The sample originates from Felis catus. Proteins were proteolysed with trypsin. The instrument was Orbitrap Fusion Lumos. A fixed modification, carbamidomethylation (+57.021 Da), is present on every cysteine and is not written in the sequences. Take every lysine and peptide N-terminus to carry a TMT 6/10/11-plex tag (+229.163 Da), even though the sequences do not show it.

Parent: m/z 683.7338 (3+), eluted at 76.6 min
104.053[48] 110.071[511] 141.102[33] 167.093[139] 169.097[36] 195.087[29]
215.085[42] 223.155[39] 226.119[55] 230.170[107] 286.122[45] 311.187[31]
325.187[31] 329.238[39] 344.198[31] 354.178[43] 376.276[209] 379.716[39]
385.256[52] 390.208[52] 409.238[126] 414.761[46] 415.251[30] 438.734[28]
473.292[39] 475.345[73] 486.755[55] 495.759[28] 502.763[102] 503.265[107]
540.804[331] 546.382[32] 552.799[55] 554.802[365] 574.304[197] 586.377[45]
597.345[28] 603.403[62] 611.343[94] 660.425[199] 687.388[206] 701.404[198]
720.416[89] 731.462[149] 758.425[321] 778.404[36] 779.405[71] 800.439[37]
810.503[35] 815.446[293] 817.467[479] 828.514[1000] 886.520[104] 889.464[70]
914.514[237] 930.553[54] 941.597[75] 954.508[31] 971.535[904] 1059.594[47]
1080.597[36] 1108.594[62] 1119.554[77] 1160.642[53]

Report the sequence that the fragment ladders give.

Precursor m/z = 683.7338, charge = 3+, neutral mass = 2048.180 Da.

y series, read from the C-terminus, starting from water plus a proton (19.018):
y1 376.276: +357.258 = K(+229.16)
y2 475.345: +99.069 = V
y3 546.382: +71.037 = A
y4 603.403: +57.021 = G
y5 660.425: +57.022 = G
y6 731.462: +71.037 = A
y7 828.514: +97.052 = P
y8 941.597: +113.083 = L/I
Gap between the last y ion and the whole peptide (MH+): 1107.59 = unidentified residues

From a start of one proton (1.007), the b ions read from the N-terminal end:
b1 329.238: +328.231 = V with the terminal +229.16
b3 473.292: +144.054 = possibly G + S
b4 586.377: +113.085 = L/I
b5 701.404: +115.027 = D
b6 815.446: +114.042 = N
b7 914.514: +99.068 = V
b8 971.535: +57.021 = G
b9 1108.594: +137.059 = H

So far the sequence reads V(144.054 Da)LDNVGHLPAGGAVK, with masses in place of the unread parts. Any L could be I.

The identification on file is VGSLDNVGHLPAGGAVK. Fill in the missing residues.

Gap 144.054 -> GS (144.053)
Total: 2048.178 Da calculated, 2048.180 Da from the precursor.

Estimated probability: 99%
Assigned peaks: [(828.514, "y7"), (971.535, "b8"), (110.071, "H immonium"), (554.802, "b9²⁺"), (815.446, "b6"), (914.514, "b7"), (376.276, "y1"), (660.425, "y5"), (701.404, "b5"), (731.462, "y6"), (167.093, "int(GH-CO)"), (230.170, "whole tag"), (886.520, "a7"), (611.343, "b10²⁺"), (941.597, "y8"), (475.345, "y2"), (1108.594, "b9"), (603.403, "y4"), (226.119, "int(PAG)"), (414.761, "y7²⁺"), (586.377, "b4"), (354.178, "int(PAGGA)"), (329.238, "b1"), (473.292, "b3"), (169.097, "int(PA)"), (1080.597, "a9"), (141.102, "int(PA-CO)"), (546.382, "y3"), (954.508, "b8-NH3"), (195.087, "int(GH)")]
Probable second peptide in the scan: AASDIAMTELPPTHPIR (3+), giving y3 385.256, b4 574.304, b5 687.388, y6 720.416, b6 758.425, y7 817.467, b7 889.464, y8 930.553, y9 1059.594, b9 1119.554, y10 1160.642